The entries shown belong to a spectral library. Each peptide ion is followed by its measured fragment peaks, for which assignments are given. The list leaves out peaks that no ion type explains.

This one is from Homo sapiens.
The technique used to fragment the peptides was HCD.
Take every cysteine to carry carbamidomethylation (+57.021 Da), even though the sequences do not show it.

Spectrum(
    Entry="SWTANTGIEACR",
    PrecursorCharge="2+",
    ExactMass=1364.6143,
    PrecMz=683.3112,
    moz=np.array([133.043, 159.091, 173.092, 175.119, 246.124, 274.118, 335.149, 357.155, 375.165, 406.185, 428.195, 535.227, 537.753, 648.316, 705.334, 806.382, 903.393, 920.425, 991.462, 1075.489, 1092.509]),
    intensity=np.array([13, 11, 15, 24, 82, 80, 13, 23, 16, 21, 14, 36, 12, 17, 82, 50, 15, 69, 66, 19, 100]),
    ann=["imm C(cam)", "imm W", "internal TA", "y1", "a2", "b2", "y2", "b3-H2O", "b3", "y3", "b4-H2O", "y4", "y10-H2O²⁺", "y5", "y6", "y7", "y8-NH3", "y8", "y9", "y10-NH3", "y10"]
)
Conf.: secure

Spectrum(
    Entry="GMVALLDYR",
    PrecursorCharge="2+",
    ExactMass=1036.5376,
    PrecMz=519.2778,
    moz=np.array([143.118, 161.075, 171.113, 175.120, 185.129, 189.070, 284.198, 288.138, 321.157, 331.180, 338.183, 359.176, 425.246, 436.184, 444.265, 453.211, 472.261, 566.295, 679.380, 750.417, 849.485]),
    intensity=np.array([5, 25, 9, 4, 1, 49, 3, 35, 2, 4, 58, 16, 4, 1, 5, 20, 6, 45, 61, 100, 39]),
    ann=["internal VA-CO", "a2", "internal VA", "y1", "internal AL", "b2", "internal VAL", "b3", "y2-NH3", "a4", "y2", "b4", "y7²⁺", "y3-NH3", "a5", "y3", "b5", "y4", "y5", "y6", "y7"]
)
Conf.: secure

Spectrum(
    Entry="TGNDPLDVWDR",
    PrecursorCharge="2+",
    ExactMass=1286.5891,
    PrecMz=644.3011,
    moz=np.array([131.081, 159.077, 159.092, 175.119, 230.075, 273.119, 287.099, 290.147, 326.171, 370.135, 371.118, 388.146, 450.731, 476.225, 575.293, 690.319, 803.402, 900.457, 1015.488]),
    intensity=np.array([8, 19, 5, 26, 12, 15, 9, 7, 7, 7, 11, 26, 19, 20, 29, 29, 17, 100, 12]),
    ann=["a2", "b2", "imm W", "y1", "internal ND", "b3", "internal GND", "y2", "internal DPL", "b4-H2O", "b4-NH3", "b4", "y7²⁺", "y3", "y4", "y5", "y6", "y7", "y8"]
)
Conf.: secure

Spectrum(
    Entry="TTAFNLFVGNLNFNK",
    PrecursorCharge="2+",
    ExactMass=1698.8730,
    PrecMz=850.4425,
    moz=np.array([120.081, 129.102, 130.087, 147.113, 185.092, 203.102, 256.129, 261.156, 262.118, 274.139, 304.164, 333.156, 375.203, 408.225, 518.226, 522.267, 806.416, 905.485, 1052.555, 1279.687, 1426.748]),
    intensity=np.array([40, 14, 8, 9, 41, 14, 50, 27, 24, 21, 8, 15, 14, 17, 16, 27, 100, 71, 89, 36, 15]),
    ann=["imm F", "y1-H2O", "y1-NH3", "y1", "b2-H2O", "b2", "b3-H2O", "y2", "internal FN", "b3", "internal FVG", "internal AFN", "internal FNL", "y3", "b5-NH3", "y4", "y7", "y8", "y9", "y11", "y12"]
)
Conf.: secure

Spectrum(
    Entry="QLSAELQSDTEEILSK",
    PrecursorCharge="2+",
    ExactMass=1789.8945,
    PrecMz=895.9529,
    moz=np.array([201.087, 214.155, 234.145, 242.150, 243.133, 288.119, 312.155, 347.229, 382.206, 383.195, 460.313, 511.250, 512.237, 589.354, 819.443, 886.950, 934.475, 1021.503, 1132.535, 1149.561, 1262.646, 1391.689, 1549.752]),
    intensity=np.array([18, 70, 27, 53, 18, 34, 20, 36, 21, 29, 18, 19, 31, 18, 22, 64, 27, 100, 32, 66, 61, 28, 61]),
    ann=["internal AE", "a2", "y2", "b2", "internal EL", "internal SAE", "b3-NH3", "y3", "b4-H2O", "b4-NH3", "y4", "y9²⁺", "b5-NH3", "y5", "y7", "precursor-H2O²⁺", "y8", "y9", "y10-NH3", "y10", "y11", "y12", "y14"]
)
Conf.: secure